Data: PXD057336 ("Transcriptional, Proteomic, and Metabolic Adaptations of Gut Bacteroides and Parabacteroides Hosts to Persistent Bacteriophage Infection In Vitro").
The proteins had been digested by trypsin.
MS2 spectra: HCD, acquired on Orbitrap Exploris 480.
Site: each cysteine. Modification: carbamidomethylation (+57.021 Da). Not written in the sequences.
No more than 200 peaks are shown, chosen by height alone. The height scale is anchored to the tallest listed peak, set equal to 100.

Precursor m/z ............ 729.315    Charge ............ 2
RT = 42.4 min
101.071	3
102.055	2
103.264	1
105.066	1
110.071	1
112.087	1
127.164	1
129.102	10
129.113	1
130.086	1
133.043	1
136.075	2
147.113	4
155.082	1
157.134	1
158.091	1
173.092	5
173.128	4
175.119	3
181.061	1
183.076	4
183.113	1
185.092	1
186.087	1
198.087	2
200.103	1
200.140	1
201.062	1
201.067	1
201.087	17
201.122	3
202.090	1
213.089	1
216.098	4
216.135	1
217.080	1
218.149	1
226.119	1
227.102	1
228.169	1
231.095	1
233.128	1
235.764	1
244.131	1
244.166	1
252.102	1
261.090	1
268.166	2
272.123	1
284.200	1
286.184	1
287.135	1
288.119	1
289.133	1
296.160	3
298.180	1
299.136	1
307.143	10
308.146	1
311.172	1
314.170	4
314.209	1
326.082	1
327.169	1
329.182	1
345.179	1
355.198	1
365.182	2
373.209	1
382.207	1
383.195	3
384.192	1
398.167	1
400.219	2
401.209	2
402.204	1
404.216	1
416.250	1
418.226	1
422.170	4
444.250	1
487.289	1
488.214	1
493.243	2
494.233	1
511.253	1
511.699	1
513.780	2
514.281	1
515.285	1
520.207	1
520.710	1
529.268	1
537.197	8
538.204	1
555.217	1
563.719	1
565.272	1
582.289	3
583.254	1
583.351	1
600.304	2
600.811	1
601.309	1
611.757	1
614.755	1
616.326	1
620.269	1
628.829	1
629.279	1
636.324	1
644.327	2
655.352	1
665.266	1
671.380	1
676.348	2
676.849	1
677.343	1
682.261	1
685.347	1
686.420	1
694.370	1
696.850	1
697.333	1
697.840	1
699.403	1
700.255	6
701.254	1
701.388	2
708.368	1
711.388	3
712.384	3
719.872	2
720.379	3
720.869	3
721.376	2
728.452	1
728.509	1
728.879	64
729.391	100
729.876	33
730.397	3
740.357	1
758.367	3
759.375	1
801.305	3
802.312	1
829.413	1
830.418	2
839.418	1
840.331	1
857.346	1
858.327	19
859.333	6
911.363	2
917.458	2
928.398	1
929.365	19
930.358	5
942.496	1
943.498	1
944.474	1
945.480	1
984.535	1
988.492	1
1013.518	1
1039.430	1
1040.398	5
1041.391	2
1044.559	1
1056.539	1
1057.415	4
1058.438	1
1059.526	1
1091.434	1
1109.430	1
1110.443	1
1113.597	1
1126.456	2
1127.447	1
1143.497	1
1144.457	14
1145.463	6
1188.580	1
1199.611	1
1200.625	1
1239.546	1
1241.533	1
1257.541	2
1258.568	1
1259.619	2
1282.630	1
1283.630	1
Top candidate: EALSQAGTYN[+0.9840]DCK
Probability: 99%
Chemical formula: C59H92N16O25S
Monoisotopic mass: 1456.6140 Da
Share of listed intensity explained: 38%
Bonds covered: 11 of 12
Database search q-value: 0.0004
Source protein: CTP synthase (pyrG, A0A6N2SFB1)
Protein's organism: Bacteroides intestinalis
Stretches of unproven order: E1-A2
Peaks accounted for:
101.071,immonium Q
102.055,a1
129.102,y1-H2O
130.086,y1-NH3
133.043,immonium C(cam)
136.075,immonium Y
147.113,y1
173.092,a2
173.128,internal LS-CO
183.076,b2-H2O
183.113,internal LS-H2O
198.087,internal SQ-H2O
200.103,internal QA
201.087,b2
201.122,internal LS
202.090,b2+i
216.098,internal SQ
287.135,internal SQA
289.133,y2-H2O
296.160,b3-H2O
307.143,y2
308.146,y2+i
311.172,internal LSQ-H2O
314.170,b3
329.182,internal LSQ
383.195,b4-H2O
400.219,internal ALSQ
422.170,y3
511.253,b5-H2O
520.207,y9-H2O(2+)
520.710,y9-H2O(2+)+i
537.197,y4
538.204,y4+i
582.289,b6-H2O
620.269,y11-H2O(2+)
629.279,y11(2+)
700.255,y5
701.254,y5+i
740.357,b8-H2O
758.367,b8
759.375,b8+i
801.305,y6
802.312,y6+i
858.327,y7
859.333,y7+i
911.363,y8-H2O
929.365,y8
1040.398,y9-NH3
1057.415,y9
1144.457,y10
1145.463,y10+i
1257.541,y11